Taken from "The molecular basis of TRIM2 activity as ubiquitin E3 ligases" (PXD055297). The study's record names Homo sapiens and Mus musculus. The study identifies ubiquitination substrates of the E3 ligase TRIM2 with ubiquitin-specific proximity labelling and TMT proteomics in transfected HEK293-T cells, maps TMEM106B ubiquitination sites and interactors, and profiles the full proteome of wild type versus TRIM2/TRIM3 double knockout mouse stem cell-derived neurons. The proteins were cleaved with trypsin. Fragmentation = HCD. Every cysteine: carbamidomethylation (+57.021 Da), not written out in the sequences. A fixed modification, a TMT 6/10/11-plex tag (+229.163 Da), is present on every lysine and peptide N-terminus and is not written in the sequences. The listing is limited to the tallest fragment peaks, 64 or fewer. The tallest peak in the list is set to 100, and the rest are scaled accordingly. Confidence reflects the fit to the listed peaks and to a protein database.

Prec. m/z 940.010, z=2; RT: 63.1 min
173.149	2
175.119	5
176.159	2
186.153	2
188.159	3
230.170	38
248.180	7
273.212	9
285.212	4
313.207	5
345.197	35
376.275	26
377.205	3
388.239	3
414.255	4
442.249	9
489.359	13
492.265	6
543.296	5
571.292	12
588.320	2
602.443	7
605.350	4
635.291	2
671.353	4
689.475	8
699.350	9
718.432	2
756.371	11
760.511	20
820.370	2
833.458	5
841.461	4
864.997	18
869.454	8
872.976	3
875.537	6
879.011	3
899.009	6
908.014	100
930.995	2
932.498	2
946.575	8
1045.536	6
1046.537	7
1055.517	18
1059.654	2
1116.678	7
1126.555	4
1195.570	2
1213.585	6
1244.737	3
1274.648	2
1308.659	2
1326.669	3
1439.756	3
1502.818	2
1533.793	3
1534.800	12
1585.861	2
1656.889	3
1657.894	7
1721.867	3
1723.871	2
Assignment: M(+15.99)EEQGLADASLLK (0.90)
Mods: oxidation on M1
Monoisotopic mass: 1878.0174 Da
Neutral mass: 1878.005 Da
Residues whose order the peaks leave open: none
Fragment matches: y1+ (376.275), y2+ (489.359), y3+ (602.443), y4+ (689.475), y5+ (760.511), y6+ (875.537), y7+ (946.575), y8+ (1059.654), y9+ (1116.678), y10+ (1244.737), y12+ (1502.818), b1+ (377.205), b3+ (635.291), b5+ (820.370), b2-CH4SO+ (442.249), b3-CH4SO+ (571.292), b4-CH4SO+ (699.350), b5-CH4SO+ (756.371), b6-CH4SO+ (869.454), b8-CH4SO+ (1055.517), b9-CH4SO+ (1126.555), b10-CH4SO+ (1213.585), b11-CH4SO+ (1326.669), b12-CH4SO+ (1439.756), precursor-CH4SO++ (908.014), tag ion (230.170)